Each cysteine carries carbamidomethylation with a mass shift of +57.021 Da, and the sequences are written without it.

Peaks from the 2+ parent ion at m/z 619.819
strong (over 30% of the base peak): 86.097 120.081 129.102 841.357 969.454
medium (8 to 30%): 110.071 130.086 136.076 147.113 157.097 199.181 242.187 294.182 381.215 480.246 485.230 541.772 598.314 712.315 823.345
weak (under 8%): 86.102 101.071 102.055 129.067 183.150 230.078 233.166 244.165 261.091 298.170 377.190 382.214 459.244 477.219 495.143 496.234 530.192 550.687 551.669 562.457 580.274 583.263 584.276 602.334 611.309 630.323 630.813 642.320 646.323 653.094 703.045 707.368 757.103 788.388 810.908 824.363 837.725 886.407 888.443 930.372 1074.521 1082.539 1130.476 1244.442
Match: [Carbamyl]-IIKEESDSFK [0.99]
Calculated monoisotopic mass: 1237.6190 Da
Cleavages seen: 7 of 9
Measured neutral mass: 1237.623 Da
Order not shown by the fragments: E5-D7
Fragment assignments:
y1 147.113
y2 294.182
y3 381.215
y6 712.315
y7 841.357
y8 969.454
y8²⁺ 485.230
y9 1082.539
y9²⁺ 541.772
b1 157.097
y1-NH3 130.086
y7-H2O 823.345
b9-H2O 1074.521
a1 129.102
a2 242.187
parent-NH3²⁺ 611.309
L/I immonium 86.097
E immonium 102.055
F immonium 120.081

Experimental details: Species of origin: Homo sapiens. Sample details: strain: U2OS; treatment: hydroxyurea; time: 2 h; extract: His10-SUMO-2 conjugate purification (denaturing). Proteins were digested with trypsin. Spectra were acquired by HCD fragmentation.